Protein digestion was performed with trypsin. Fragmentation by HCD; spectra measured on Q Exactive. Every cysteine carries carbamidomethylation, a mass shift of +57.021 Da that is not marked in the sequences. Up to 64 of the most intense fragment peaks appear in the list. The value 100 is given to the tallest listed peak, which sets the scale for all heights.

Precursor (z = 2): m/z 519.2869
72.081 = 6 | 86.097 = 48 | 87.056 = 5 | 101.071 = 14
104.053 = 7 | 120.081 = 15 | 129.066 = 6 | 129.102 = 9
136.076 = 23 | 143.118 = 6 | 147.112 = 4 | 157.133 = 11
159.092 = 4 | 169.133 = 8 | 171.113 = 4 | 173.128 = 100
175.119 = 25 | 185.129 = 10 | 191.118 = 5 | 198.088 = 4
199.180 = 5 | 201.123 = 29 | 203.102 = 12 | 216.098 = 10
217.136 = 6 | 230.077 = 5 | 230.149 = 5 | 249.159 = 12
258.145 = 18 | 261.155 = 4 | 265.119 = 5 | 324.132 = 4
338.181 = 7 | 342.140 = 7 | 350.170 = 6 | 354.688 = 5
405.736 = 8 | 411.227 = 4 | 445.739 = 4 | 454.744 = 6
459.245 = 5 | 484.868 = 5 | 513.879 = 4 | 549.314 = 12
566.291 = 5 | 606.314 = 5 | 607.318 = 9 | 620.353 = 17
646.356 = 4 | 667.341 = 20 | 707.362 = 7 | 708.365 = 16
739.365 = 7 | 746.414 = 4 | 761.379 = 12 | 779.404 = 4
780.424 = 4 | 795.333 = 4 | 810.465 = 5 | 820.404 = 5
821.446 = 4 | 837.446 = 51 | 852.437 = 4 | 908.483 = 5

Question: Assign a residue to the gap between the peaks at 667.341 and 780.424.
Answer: Difference 113.083, in line with leucine or isoleucine (L/I) (residue mass 113.084).

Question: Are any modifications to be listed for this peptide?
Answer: Negative.

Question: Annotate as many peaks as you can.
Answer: y1 at 175.119, y2 at 338.181, y4 at 566.291, y5 at 667.341, y6 at 780.424, y7 at 837.446, b2 at 201.123, b3 at 258.145, a2 at 173.128, a3 at 230.149, internal GI-CO at 143.118, internal GI at 171.113, V immonium at 72.081, L/I immonium at 86.097, Y immonium at 136.076

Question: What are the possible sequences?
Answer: TVGITVEYR
Match confidence: secure
Runners-up: n/a

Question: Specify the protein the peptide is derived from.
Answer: 28S ribosomal protein S30, mitochondrial (PSYICH_LOCUS7034, A0A9P0GEA2), residues 335 to 343.

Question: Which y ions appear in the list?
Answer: y1, y2, y4, y5, y6 and y7.

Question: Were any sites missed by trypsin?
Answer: No site was missed.